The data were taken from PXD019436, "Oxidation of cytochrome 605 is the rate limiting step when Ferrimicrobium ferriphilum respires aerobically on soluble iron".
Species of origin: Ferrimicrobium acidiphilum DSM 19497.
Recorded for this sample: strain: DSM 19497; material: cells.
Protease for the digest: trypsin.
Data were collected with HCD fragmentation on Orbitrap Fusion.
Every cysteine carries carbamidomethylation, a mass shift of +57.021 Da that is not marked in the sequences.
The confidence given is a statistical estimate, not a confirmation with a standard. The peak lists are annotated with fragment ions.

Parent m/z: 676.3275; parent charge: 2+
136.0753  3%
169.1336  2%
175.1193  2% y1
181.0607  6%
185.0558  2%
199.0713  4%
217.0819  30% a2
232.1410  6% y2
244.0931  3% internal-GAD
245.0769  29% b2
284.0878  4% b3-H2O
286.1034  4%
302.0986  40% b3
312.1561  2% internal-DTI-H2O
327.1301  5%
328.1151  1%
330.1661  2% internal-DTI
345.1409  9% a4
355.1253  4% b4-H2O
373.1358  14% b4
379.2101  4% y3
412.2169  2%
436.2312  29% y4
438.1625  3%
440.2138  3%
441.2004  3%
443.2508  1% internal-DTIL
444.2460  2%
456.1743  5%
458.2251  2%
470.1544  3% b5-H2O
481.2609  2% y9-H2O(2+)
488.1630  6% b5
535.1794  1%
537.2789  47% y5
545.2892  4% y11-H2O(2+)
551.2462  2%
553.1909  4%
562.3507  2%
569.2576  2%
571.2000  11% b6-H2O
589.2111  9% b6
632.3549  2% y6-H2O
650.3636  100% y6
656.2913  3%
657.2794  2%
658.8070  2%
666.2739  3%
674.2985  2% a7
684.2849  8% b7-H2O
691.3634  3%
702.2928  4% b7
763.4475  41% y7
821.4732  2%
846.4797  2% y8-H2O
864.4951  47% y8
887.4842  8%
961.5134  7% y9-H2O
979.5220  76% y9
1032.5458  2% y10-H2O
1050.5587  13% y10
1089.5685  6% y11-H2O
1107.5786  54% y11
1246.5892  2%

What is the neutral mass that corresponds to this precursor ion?
Subtract 1.00728 from the m/z and multiply the result by 2: 1350.640 Da.

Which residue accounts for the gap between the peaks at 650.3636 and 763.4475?
The two peaks differ by 113.0839; this matches leucine or isoleucine (L/I), residue mass 113.0841.

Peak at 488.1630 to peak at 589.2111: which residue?
That is a gap of 101.0481, so it matches threonine (T) (residue mass 101.0477).

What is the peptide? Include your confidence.
DEGADTILTGFGR (confidence 0.99)